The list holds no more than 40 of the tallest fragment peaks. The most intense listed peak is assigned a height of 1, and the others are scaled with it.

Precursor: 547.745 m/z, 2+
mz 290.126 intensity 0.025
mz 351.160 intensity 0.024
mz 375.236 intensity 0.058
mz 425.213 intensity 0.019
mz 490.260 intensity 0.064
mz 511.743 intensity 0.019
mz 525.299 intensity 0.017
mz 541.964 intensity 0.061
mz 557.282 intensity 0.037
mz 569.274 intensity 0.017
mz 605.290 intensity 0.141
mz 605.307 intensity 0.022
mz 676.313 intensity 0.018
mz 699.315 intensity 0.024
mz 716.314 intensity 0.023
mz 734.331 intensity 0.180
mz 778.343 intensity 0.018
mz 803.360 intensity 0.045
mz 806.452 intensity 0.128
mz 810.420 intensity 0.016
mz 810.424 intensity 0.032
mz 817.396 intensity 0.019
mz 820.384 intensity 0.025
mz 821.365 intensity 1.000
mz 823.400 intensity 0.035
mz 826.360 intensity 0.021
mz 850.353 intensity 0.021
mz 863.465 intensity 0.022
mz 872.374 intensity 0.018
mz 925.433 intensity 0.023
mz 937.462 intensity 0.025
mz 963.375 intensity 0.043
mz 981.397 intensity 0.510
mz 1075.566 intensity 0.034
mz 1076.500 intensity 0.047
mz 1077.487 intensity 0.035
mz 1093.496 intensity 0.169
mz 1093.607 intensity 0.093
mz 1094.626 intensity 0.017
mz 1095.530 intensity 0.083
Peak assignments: y3 +TVR 375.236, y4 +D 490.260, y5 +D 605.290, y6 +E 734.331, y7 +S 821.365, y8 +C(+57.02) 981.397, y7-H2O 803.360
Proposed peptides: {"LC(+57.02)SEDDTVR": 0.99}
Molecular formula: C42H71N13O19S | Theoretical neutral mass: 1093.4710 Da | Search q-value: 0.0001 | Observed mass: 1093.475 Da

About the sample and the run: Sample from Chryseobacterium nematophagum. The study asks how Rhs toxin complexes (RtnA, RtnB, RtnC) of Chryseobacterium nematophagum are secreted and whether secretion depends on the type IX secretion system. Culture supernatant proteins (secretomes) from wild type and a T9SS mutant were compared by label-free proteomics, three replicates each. Recorded for this sample: material: culture supernatant (secreted proteins); time: overnight culture; extract: TCA precipitation. Protein cleavage by trypsin. Tandem mass spectra were obtained on timsTOF HT.